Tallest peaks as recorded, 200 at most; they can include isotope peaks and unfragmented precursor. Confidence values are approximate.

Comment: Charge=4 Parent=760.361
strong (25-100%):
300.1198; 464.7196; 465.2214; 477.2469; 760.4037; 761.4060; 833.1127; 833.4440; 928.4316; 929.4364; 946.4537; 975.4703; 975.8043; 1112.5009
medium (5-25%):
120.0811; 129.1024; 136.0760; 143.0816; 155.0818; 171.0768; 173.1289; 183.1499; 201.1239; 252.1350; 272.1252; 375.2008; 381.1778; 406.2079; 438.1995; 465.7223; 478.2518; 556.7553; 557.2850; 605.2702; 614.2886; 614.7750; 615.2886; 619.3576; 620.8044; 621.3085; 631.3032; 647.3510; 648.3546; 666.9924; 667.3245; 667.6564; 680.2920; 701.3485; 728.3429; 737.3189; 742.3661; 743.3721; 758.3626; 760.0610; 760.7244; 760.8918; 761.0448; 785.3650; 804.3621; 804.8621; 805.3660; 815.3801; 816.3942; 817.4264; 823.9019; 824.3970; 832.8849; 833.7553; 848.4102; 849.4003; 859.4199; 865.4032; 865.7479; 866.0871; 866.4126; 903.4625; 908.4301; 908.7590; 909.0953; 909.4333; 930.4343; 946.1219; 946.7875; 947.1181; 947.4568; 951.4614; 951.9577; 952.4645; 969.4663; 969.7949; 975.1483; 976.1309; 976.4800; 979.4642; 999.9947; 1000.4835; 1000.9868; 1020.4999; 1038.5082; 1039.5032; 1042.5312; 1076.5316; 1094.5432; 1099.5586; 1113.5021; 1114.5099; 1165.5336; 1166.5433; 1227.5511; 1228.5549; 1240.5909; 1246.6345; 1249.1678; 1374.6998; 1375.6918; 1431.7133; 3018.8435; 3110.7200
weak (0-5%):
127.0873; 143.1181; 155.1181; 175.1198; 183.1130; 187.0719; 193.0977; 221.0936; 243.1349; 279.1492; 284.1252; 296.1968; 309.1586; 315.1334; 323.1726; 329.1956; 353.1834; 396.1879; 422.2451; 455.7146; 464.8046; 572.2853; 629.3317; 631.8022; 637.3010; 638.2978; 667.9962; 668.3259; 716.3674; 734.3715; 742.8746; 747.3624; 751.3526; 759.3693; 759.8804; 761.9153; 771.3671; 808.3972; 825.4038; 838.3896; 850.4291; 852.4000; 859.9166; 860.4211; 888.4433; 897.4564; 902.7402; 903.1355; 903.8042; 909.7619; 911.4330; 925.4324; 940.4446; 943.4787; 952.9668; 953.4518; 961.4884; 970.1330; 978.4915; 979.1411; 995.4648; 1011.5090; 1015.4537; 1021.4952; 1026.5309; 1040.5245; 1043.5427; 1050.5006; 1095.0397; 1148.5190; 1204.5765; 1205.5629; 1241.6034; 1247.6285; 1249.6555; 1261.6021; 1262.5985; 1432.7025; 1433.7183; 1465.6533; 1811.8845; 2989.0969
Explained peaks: 175.1198 [y1+]; 329.1956 [y3+]; 557.2850 [y5+]; 279.1492 [y5++]; 701.3485 [y7+]; 758.3626 [y8+]; 815.3801 [y9+]; 928.4316 [y10+]; 464.7196 [y10++]; 1227.5511 [y13+]; 614.2886 [y13++]; 804.3621 [y17++]; 832.8849 [y18++]; 422.2451 [b5+]; 647.3510 [b8+]; 817.4264 [b10+]; 1042.5312 [b12+]; 1099.5586 [b13+]; 1246.6345 [b14+]; 1374.6998 [b15+]; 1431.7133 [b16+]; 1811.8845 [b20+]; 455.7146 [y10-H2O++]; 605.2702 [y13-H2O++]; 143.1181 [a2+]; 619.3576 [a8+]; 252.1350 [internal PGP]; 284.1252 [internal PGE]; 300.1198 [internal GEP(ox)]; 309.1586 [internal GPPG]; 315.1334 [internal P(ox)GGS]; 323.1726 [internal PPGA]; 381.1778 [internal PPGE]; 396.1879 [internal P(ox)GPQ]; 406.2079 [internal PGPPG]; 477.2469 [internal PGPPGA]; 615.2886 [internal PQGFQG]; 120.0811 [imm. F]; 465.2214 [y10++ iso1]; 465.7223 [y10++ iso2]; 478.2518 [internal PGPPGA iso1]; 648.3546 [b8+ iso1]; 759.3693 [y8+ iso1]; 804.8621 [y17++ iso1]; 805.3660 [y17++ iso2]; 929.4364 [y10+ iso1]; 930.4343 [y10+ iso2]; 1043.5427 [b12+ iso1]; 1228.5549 [y13+ iso1]; 1247.6285 [b14+ iso1]; 1375.6918 [b15+ iso1]
Proposed peptide: GLPGPPGAP(ox)GPQGFQGPPGEP(ox)GEP(ox)GGSGPMGPR [speculative, 30%]; or GLP(ox)GPPGAPGPQGFQGPPGEP(ox)GEP(ox)GGSGPMGPR [speculative, 5%]
The fragments leave the site open.
Observed mass: 3037.415 Da

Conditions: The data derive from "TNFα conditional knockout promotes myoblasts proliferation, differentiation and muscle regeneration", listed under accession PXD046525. Organism: Mus musculus. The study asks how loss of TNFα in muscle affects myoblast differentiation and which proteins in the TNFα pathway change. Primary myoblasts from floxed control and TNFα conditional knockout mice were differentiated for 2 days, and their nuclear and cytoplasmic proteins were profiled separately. Recorded for this sample: material: primary myoblasts; genotype: floxed control (Tnf flox); time: 2 days differentiation; extract: nuclear protein fraction. Protease used: trypsin. Tandem mass spectra were obtained on Orbitrap Exploris 480 by means of HCD fragmentation.